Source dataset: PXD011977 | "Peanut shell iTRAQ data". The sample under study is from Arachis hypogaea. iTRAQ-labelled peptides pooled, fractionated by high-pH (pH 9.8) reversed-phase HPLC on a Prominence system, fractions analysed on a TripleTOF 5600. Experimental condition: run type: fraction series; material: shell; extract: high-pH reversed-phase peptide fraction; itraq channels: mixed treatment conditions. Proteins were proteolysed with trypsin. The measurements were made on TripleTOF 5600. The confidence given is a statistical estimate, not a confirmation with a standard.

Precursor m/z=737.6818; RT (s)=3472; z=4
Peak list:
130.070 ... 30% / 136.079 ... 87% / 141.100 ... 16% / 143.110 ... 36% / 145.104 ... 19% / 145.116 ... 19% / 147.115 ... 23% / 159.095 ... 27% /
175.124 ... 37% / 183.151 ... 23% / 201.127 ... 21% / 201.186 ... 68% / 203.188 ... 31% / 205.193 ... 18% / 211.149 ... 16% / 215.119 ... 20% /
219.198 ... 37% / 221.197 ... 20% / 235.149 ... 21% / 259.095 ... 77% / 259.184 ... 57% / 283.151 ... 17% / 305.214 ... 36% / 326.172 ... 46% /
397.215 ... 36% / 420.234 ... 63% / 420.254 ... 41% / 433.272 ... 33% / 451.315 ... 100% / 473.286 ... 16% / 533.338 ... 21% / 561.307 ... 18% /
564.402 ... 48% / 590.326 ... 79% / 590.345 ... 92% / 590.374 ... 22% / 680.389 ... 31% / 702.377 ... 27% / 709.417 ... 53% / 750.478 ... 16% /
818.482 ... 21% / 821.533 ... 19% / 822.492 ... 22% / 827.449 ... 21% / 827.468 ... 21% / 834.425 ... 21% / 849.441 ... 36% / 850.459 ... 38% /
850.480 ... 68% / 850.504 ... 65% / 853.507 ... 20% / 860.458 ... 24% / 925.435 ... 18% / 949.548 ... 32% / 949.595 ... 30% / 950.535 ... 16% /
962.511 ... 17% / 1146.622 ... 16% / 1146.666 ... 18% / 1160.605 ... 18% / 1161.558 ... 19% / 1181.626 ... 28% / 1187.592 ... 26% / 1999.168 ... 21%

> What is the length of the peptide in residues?
18 residues long.

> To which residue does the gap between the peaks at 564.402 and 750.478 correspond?
Delta = 186.076; match: tryptophan (W) (residue mass 186.079).

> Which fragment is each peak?
451.315 (y(1)) | 564.402 (y(2)) | 750.478 (y(3)) | 821.533 (y(4)) | 1146.666 (y(7)) | 1999.168 (y(12)) | 420.234 (b(1)) | 590.345 (b(3)) | 850.504 (b(5)) | 949.548 (b(6)) | 1181.626 (b(8)-H2O) | 822.492 (a(5))

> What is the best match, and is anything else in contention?
[iTRAQ8plex]-DIGFIVYSIGK[iTRAQ8plex]PLDAWLK[iTRAQ8plex] 99%

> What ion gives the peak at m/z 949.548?
The ion observed at m/z 949.548 is b(6). It represents the first 6 residues (DIGFIV), charge 1+.

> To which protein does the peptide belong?
UDP-glucose 6-dehydrogenase (Ahy_A04g017558, A0A445DBF2), residues 467 to 484.

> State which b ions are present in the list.
b1, b3, b5 and b6.